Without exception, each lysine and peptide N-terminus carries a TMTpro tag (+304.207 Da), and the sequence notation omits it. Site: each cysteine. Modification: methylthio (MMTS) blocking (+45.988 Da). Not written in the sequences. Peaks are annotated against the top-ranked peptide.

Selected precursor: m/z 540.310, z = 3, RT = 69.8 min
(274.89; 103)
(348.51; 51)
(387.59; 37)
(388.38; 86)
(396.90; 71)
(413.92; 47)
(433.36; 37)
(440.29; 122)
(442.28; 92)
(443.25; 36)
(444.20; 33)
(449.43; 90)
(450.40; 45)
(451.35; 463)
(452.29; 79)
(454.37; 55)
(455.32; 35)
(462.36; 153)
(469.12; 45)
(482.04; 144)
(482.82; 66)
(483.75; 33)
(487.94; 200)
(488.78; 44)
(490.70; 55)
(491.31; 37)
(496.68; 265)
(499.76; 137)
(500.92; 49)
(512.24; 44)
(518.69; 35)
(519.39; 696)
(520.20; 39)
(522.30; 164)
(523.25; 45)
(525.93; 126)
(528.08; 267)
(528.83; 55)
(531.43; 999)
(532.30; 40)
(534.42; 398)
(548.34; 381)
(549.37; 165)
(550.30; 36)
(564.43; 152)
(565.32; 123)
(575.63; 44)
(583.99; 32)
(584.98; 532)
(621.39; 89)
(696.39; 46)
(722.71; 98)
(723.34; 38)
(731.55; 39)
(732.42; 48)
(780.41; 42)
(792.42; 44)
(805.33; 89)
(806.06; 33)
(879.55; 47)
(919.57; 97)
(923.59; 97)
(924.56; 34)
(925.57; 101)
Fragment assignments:
433.36 y1-H2O
451.35 y1
452.29 y1+i
462.36 b6²⁺
491.31 b2
528.08 b7²⁺
534.42 parent-H2O³⁺
548.34 y2-NH3
549.37 y2-NH3+i
564.43 a3
584.98 b8²⁺
696.39 y3
792.42 b5
923.59 b6
924.56 b6+i
Sequences that fit:
1. SVTSLMMNK (0.95)
PTMs: only the fixed ones
Elemental formula: C57[13C]14H125N13[15N]4O20S2
Share of listed intensity explained: 36%
Backbone bonds with an ion: 5 of 8

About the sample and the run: Organism of origin: Homo sapiens. Conditions of this sample: strain: neuroblastoma cell line expressing inducible ALK-BirA*; material: cells; extract: streptavidin pull-down of biotinylated proteins. Protease for the digest: trypsin. Peptides were fragmented with CID and the spectra were recorded on Orbitrap Fusion Lumos. Low-resolution MS/MS; allow 0.5 m/z on fragment masses.